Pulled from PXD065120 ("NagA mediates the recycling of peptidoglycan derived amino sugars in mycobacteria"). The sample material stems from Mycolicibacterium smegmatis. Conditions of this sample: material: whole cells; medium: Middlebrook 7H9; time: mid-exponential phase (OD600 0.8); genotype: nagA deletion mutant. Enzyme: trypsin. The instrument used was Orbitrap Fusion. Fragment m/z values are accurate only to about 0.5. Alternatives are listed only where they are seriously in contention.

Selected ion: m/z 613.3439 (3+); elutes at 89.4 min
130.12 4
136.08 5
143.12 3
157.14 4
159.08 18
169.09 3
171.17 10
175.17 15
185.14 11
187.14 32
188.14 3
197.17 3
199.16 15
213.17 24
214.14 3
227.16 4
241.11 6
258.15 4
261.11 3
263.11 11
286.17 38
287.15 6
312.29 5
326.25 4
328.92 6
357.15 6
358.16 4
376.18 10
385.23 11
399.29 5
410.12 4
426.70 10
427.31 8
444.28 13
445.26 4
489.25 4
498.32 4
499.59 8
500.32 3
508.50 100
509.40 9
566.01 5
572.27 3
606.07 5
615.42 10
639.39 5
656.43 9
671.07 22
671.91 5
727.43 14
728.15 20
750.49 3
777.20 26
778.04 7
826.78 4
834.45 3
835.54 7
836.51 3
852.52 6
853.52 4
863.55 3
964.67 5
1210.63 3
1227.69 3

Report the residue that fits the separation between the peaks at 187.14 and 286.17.
The step is 99.03; valine (V) has residue mass 99.07 and matches it.

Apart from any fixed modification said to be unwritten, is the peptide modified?
No, there is none to report.

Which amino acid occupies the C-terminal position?
Arginine, written R.

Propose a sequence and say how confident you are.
{"DAVVLLPDYPVPDLRR": "near certain, 99%"}

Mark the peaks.
y8^2 = 508.50 | b3 = 286.17 | b2 = 187.14 | y13^2 = 777.20 | y11^2 = 671.07 | a2 = 159.08 | y1 = 175.17 | y12^2 = 727.43 | y3 = 444.28 | b4 = 385.23 | y7^2 = 426.70 | y5 = 656.43 | y7-NH3 = 835.54 | y7 = 852.52 | y5^2 = 328.92 | y5-NH3 = 639.39 | immonium Y = 136.08 | y9^2 = 566.01 | y1-H2O = 157.14 | b5 = 498.32 | a3 = 258.15 | y7 iso1 = 853.52 | y3 iso1 = 445.26 | y7-H2O = 834.45 | b2-H2O = 169.09 | y7-NH3 iso1 = 836.51 | y10-NH3 = 1210.63 | y10 = 1227.69

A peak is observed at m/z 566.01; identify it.
m/z 566.01 is identified as y9^2, representing the last 9 residues (DYPVPDLRR), charge 2+.